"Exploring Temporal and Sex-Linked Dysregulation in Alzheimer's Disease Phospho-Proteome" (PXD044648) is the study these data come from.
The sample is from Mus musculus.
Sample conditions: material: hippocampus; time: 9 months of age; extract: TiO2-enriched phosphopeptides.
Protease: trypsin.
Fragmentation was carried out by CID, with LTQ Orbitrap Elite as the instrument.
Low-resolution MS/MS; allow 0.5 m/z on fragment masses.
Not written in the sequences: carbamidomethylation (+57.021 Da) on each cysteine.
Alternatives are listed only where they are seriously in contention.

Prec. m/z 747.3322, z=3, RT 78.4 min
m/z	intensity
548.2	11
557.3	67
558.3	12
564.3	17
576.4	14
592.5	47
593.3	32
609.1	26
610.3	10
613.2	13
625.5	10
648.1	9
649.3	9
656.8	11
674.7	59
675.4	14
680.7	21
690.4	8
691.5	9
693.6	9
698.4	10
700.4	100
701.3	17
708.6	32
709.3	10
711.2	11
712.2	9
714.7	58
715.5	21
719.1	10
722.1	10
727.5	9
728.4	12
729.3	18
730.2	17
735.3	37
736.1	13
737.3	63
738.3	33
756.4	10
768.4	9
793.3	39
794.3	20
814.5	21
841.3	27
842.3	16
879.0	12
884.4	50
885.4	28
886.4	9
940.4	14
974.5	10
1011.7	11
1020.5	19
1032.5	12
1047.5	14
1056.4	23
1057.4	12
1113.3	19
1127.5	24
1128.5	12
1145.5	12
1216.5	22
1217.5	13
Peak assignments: 768.4 -> y6, 1113.3 -> y9, 557.3 -> y9++, 592.5 -> y10++, 656.8 -> y11++, 700.4 -> y12++, 814.5 -> y14++, 879.0 -> y15++, 1020.5 -> y17++, 613.2 -> b5, 841.3 -> b7, 1056.4 -> b9, 1127.5 -> b10, 564.3 -> b10++, 737.3 -> b13++, 1047.5 -> b18++, 714.7 -> parent-H3PO4+++, 842.3 -> b7 13C, 1057.4 -> b9 13C, 1128.5 -> b10 13C
Proposed peptide: LSPWEDLSQAPTM(ox)DS(ph)PLEK (secure)
Modified residues: oxidation on M13 and phosphorylation on S15
Intensity explained: 43%
Cleavages seen: 9 of 18
From protein: Phospholipid phosphatase-related protein type 2 (Plppr2, Q8VCY8)
Protein's organism: Mus musculus
Neutral mass: 2238.975 Da